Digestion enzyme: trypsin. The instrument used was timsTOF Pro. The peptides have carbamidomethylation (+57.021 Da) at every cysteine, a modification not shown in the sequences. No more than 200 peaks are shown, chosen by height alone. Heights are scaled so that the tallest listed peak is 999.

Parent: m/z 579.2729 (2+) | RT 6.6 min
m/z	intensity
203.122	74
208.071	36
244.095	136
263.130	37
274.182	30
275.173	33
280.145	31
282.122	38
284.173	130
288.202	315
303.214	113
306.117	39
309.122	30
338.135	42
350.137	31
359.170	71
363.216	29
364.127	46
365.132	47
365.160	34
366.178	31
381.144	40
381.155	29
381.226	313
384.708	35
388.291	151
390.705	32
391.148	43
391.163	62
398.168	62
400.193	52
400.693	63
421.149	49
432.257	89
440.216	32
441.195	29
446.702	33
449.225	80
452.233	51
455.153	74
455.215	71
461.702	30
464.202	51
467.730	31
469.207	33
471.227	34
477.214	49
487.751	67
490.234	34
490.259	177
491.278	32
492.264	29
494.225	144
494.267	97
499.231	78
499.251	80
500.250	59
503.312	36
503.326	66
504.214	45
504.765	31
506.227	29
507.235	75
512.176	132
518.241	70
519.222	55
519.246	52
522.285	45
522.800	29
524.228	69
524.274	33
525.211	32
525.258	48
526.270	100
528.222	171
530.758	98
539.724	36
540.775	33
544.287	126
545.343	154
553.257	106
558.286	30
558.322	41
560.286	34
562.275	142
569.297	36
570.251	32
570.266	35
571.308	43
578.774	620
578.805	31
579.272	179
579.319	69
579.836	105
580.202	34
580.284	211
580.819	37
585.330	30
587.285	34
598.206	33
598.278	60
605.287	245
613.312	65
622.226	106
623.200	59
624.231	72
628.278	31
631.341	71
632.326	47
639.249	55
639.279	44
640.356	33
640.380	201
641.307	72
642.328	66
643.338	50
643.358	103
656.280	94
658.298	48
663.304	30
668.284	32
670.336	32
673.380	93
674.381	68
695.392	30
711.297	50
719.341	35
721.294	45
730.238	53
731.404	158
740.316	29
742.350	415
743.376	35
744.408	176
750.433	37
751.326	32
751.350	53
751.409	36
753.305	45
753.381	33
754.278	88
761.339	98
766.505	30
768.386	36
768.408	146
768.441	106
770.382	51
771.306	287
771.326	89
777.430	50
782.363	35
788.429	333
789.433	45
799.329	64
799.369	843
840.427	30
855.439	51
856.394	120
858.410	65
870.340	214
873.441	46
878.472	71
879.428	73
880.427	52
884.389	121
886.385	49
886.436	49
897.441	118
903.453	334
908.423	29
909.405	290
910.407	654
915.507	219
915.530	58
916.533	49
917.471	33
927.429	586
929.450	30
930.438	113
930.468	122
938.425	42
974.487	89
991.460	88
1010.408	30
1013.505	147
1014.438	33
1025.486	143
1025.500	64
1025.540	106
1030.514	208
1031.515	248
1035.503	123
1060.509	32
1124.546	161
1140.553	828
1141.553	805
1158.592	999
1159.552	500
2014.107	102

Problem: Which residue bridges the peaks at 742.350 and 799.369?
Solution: The spacing of 57.019 matches glycine (G), whose residue mass is 57.021.

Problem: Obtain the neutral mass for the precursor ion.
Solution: 1156.531 Da, calculated as (m/z − 1.00728) × 2.

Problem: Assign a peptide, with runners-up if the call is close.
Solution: MVQGHDSDIR
Confidence: 0.99
Not ruled out: none found

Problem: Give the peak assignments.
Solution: 203.12 [a2], 288.20 [y2], 359.17 [b3], 400.19 [y7++], 455.15 [internal-HDSD], 455.22 [y8-H2O++], 490.26 [y4], 525.26 [a5], 553.26 [b5], 570.27 [prec-H2O++], 579.27 [prec++], 587.29 [y5-H2O], 605.29 [y5], 668.28 [b6], 742.35 [y6], 799.37 [y7], 870.34 [b8], 909.41 [y8-H2O], 910.41 [y8-NH3], 927.43 [y8]

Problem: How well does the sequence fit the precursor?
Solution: Taking 579.2720 as the calculated m/z, the error equals +1.5 ppm.

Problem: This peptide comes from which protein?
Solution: phosphoinositide 5-phosphatase (XAT740_LOCUS24066, A0A814WY07, Adineta ricciae), residues 253 to 262; the same sequence is also encoded elsewhere (other genes: 9).

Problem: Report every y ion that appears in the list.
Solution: y2, y4, y5, y6, y7 and y8.

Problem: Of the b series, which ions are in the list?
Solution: b3, b5, b6 and b8.